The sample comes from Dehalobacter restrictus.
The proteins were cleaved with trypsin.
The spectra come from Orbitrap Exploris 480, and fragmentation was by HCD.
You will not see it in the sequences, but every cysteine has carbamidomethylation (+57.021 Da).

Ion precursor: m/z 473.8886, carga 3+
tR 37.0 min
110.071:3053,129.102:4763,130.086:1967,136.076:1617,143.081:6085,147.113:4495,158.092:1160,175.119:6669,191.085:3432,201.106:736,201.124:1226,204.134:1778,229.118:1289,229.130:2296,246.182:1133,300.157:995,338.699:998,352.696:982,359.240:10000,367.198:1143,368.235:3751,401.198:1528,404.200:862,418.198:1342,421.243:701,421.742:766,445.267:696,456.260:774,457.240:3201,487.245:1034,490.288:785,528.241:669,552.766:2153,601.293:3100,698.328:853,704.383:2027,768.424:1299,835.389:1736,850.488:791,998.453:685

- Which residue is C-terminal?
  Lysine, written K.

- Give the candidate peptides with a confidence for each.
  #1 SMPMSRPEHYGK, confident

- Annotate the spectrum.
  110.071 imm H, 129.102 y1-H2O, 130.086 y1-NH3, 136.076 imm Y, 147.113 y1, 191.085 a2, 204.134 y2, 367.198 y3, 401.198 y10+++, 487.245 y8++, 552.766 y9++, 601.293 y10++, 698.328 internal-PMSRPE